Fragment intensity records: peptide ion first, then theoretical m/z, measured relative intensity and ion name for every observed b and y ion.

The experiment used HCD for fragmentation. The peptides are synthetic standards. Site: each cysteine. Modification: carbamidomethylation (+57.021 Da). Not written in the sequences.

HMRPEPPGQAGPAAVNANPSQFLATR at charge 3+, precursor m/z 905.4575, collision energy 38
(175.119,43) "y1+"
(269.107,17) "b2+"
(276.167,15) "y2+"
(326.155,3) "b5++"
(347.204,18) "y3+"
(374.682,28) "b6++"
(425.208,26) "b3+"
(451.719,13) "b8++"
(460.288,14) "y4+"
(515.748,46) "b9++"
(522.261,4) "b4+"
(551.267,20) "b10++"
(579.777,41) "b11++"
(607.356,18) "y5+"
(628.304,15) "b12++"
(651.303,70) "b5+"
(663.822,27) "b13++"
(699.341,10) "b14++"
(735.415,16) "y6+"
(748.356,13) "b6+"
(822.447,17) "y7+"
(902.430,31) "b8+"
(919.500,100) "y8+"
(1030.489,20) "b9+"
(1033.542,30) "y9+"
(1101.526,14) "b10+"
(1104.580,29) "y10+"
(1158.547,44) "b11+"
(1218.623,47) "y11+"
(1317.691,17) "y12+"
(1326.637,4) "b13+"
(1388.728,12) "y13+"
(1556.818,5) "y15+"

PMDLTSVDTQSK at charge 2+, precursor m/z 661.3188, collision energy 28
(147.113,19) "y1+"
(229.101,47) "b2+"
(234.145,23) "y2+"
(344.127,100) "b3+"
(362.203,4) "y3+"
(457.212,34) "b4+"
(463.251,25) "y4+"
(547.272,3) "y10++"
(558.259,19) "b5+"
(578.278,26) "y5+"
(677.346,20) "y6+"
(744.360,4) "b7+"
(764.378,61) "y7+"
(859.387,9) "b8+"
(865.426,81) "y8+"
(978.510,29) "y9+"
(1093.537,84) "y10+"
(1224.578,32) "y11+"

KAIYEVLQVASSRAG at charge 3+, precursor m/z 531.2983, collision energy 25
(147.076,2) "y2+"
(274.643,8) "y6++"
(303.178,2) "y3+"
(313.223,4) "b3+"
(324.177,8) "y7++"
(352.703,3) "b6++"
(388.206,6) "y8++"
(390.210,12) "y4+"
(409.245,16) "b7++"
(444.749,3) "y9++"
(473.274,16) "b8++"
(477.242,63) "y5+"
(522.808,14) "b9++"
(548.279,100) "y6+"
(558.327,3) "b10++"
(605.329,12) "b5+"
(647.347,59) "y7+"
(704.398,61) "b6+"
(775.406,17) "y8+"
(817.482,32) "b7+"
(945.540,41) "b8+"
(1044.609,5) "b9+"

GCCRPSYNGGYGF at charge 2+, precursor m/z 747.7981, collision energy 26
(166.086,29) "y1+"
(218.059,10) "b2+"
(223.108,71) "y2+"
(386.171,28) "y3+"
(443.193,4) "y4+"
(498.195,4) "b8++"
(500.214,8) "y5+"
(526.705,10) "b9++"
(534.191,40) "b4+"
(555.216,42) "b10++"
(636.748,43) "b11++"
(665.259,34) "b12++"
(718.276,9) "b6+"
(881.339,25) "b7+"
(961.405,17) "y9+"
(995.382,42) "b8+"
(1052.404,25) "b9+"
(1109.425,100) "b10+"
(1117.506,5) "y10+"
(1272.488,47) "b11+"
(1277.537,10) "y11+"
(1329.510,13) "b12+"

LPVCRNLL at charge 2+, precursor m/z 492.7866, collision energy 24
(132.102,1) "y1+"
(211.144,7) "b2+"
(245.186,1) "y2+"
(310.213,2) "b3+"
(370.697,7) "b6++"
(387.718,3) "y6++"
(427.239,19) "b7++"
(436.245,100) "y7++"
(515.330,2) "y4+"
(626.344,1) "b5+"
(675.361,10) "y5+"
(740.387,2) "b6+"
(774.429,15) "y6+"
(853.471,1) "b7+"
(871.482,11) "y7+"

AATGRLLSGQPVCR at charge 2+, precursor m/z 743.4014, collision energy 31
(143.081,7) "b2+"
(175.119,76) "y1+"
(244.129,8) "b3+"
(335.150,11) "y2+"
(457.252,44) "b5+"
(526.796,11) "b11++"
(531.271,83) "y4+"
(593.330,8) "y10++"
(672.364,8) "y12++"
(683.420,12) "b7+"
(716.351,47) "y6+"
(770.452,9) "b8+"
(803.383,75) "y7+"
(827.473,8) "b9+"
(916.467,67) "y8+"
(955.532,100) "b10+"
(1029.551,61) "y9+"
(1151.653,32) "b12+"
(1311.684,30) "b13+"

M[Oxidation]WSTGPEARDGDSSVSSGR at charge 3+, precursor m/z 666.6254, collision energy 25
(334.122,21) "b2+"
(406.204,2) "y4+"
(421.154,5) "b3+"
(505.273,1) "y5+"
(516.732,1) "b9++"
(522.202,1) "b4+"
(561.760,1) "y11++"
(574.245,1) "b10++"
(579.223,1) "b5+"
(592.305,1) "y6+"
(597.279,7) "y12++"
(602.756,1) "b11++"
(660.270,2) "b12++"
(661.800,1) "y13++"
(679.337,3) "y7+"
(703.786,1) "b13++"
(710.327,16) "y14++"
(738.837,31) "y15++"
(789.361,42) "y16++"
(796.836,1) "b15++"
(805.319,1) "b7+"
(832.877,100) "y17++"
(851.385,1) "y9+"
(925.917,12) "y18++"
(966.412,1) "y10+"

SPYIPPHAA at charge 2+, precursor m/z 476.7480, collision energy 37
(161.092,7) "y2+"
(185.092,27) "b2+"
(298.151,32) "y3+"
(348.155,23) "b3+"
(395.204,21) "y4+"
(461.239,3) "b4+"
(492.257,100) "y5+"
(558.292,2) "b5+"
(605.341,4) "y6+"
(655.345,2) "b6+"
(768.404,2) "y7+"

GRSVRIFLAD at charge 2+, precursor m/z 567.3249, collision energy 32
(134.045,15) "y1+"
(205.082,37) "y2+"
(214.130,16) "b2+"
(278.669,16) "b5++"
(301.162,4) "b3+"
(318.166,6) "y3+"
(335.211,6) "b6++"
(400.230,26) "b4+"
(408.746,21) "b7++"
(465.288,36) "b8++"
(500.806,100) "b9++"
(538.814,8) "y9++"
(734.420,7) "y6+"
(833.488,12) "y7+"
(920.520,36) "y8+"

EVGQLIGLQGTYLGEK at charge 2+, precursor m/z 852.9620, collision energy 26
(147.113,2) "y1+"
(229.118,5) "b2+"
(276.155,1) "y2+"
(286.140,1) "b3+"
(333.177,12) "y3+"
(414.198,12) "b4+"
(446.261,6) "y4+"
(527.282,20) "b5+"
(589.824,2) "y11++"
(609.324,6) "y5+"
(640.366,12) "b6+"
(646.366,2) "y12++"
(697.388,4) "b7+"
(710.372,4) "y6+"
(738.906,3) "y14++"
(767.393,22) "y7+"
(788.441,1) "y15++"
(810.472,3) "b8+"
(895.452,20) "y8+"
(938.531,2) "b9+"
(995.552,1) "b10+"
(1008.536,11) "y9+"
(1065.557,100) "y10+"
(1096.600,1) "b11+"
(1178.642,42) "y11+"
(1259.663,1) "b12+"
(1291.726,16) "y12+"
(1372.747,1) "b13+"
(1419.784,1) "y13+"
(1476.806,3) "y14+"

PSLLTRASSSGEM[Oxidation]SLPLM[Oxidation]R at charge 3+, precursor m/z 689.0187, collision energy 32
(175.119,26) "y1+"
(185.092,37) "b2+"
(266.649,22) "y4++"
(298.176,21) "b3+"
(322.154,7) "y2+"
(411.260,8) "b4+"
(413.743,6) "b8++"
(532.291,100) "y4+"
(593.807,25) "b12++"
(645.375,17) "y5+"
(667.324,23) "b13++"
(668.409,27) "b6+"
(732.407,37) "y6+"
(826.478,6) "b8+"
(827.898,13) "y15++"
(879.443,7) "y7+"
(884.440,30) "y16++"
(913.510,7) "b9+"
(940.982,22) "y17++"
(984.498,36) "y18++"
(1000.542,13) "b10+"
(1057.564,18) "b11+"
(1186.606,35) "b12+"

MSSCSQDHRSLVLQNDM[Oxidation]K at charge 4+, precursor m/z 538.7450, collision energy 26
(147.113,6) "y1+"
(219.080,5) "b2+"
(294.148,8) "y2+"
(382.684,3) "y6++"
(430.517,2) "b11+++"
(452.907,3) "y11+++"
(463.540,3) "b12+++"
(501.234,3) "b13+++"
(523.218,11) "y4+"
(616.289,4) "y15+++"
(645.300,26) "y16+++"
(651.277,4) "y5+"
(674.311,100) "y17+++"
(694.806,22) "b12++"
(736.370,4) "y12++"
(751.348,10) "b13++"
(764.361,8) "y6+"
(843.915,7) "y14++"
(1063.545,3) "y9+"

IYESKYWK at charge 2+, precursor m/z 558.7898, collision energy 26
(147.113,8) "y1+"
(277.155,37) "b2+"
(333.192,7) "y2+"
(356.195,1) "y5++"
(406.197,6) "b3+"
(420.716,5) "y6++"
(485.737,1) "b7++"
(493.229,3) "b4+"
(496.255,9) "y3+"
(502.248,53) "y7++"
(621.324,2) "b5+"
(624.350,4) "y4+"
(711.382,29) "y5+"
(784.388,4) "b6+"
(840.425,100) "y6+"
(970.467,5) "b7+"
(1003.488,47) "y7+"

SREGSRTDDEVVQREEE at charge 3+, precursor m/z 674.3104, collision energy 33
(148.060,6) "y1+"
(244.140,4) "b2+"
(277.103,2) "y2+"
(337.172,8) "b6++"
(373.183,3) "b3+"
(387.696,2) "b7++"
(395.190,2) "y6++"
(430.204,1) "b4+"
(444.725,1) "y7++"
(445.210,65) "b8++"
(502.723,100) "b9++"
(517.237,2) "b5+"
(562.247,5) "y4+"
(567.245,20) "b10++"
(616.779,15) "b11++"
(666.313,18) "b12++"
(690.305,11) "y5+"
(730.342,9) "b13++"
(789.374,15) "y6+"
(796.363,1) "y13++"
(824.874,7) "y14++"
(888.442,10) "y7+"
(889.395,15) "y15++"
(889.412,15) "b8+"
(1017.485,21) "y8+"
(1132.512,12) "y9+"
(1247.539,1) "y10+"
(1348.586,2) "y11+"